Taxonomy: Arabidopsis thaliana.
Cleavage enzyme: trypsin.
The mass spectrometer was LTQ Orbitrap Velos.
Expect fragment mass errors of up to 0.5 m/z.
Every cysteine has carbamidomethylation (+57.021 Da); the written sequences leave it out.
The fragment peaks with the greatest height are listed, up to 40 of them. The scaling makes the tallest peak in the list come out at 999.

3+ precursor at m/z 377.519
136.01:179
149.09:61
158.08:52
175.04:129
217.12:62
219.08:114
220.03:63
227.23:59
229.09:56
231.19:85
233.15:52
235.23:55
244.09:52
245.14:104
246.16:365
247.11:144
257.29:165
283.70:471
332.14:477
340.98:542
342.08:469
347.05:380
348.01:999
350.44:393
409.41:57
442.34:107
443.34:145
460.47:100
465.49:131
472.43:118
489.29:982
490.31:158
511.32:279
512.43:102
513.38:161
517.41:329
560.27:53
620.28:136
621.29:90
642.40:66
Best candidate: PLHYMDQAR, 99%
Mods: none | Monoisotopic mass: 1129.5339 Da | Intensity explained: 48% | Bond coverage: 6 of 8 | Observed mass: 1129.535 Da | Residues whose order the peaks leave open: L2-H3, D6-Q7
Ions assigned:
imm Y	136.01
y1-NH3+	158.08
y1+	175.04
y2-NH3+	229.09
y4++	245.14
y2+	246.16
b3+	348.01
b7++	443.34
y4+	489.29
y4+ iso1	490.31
b4+	511.32
b4+ iso1	512.43
y8++	517.41
y5+	620.28
b5+	642.40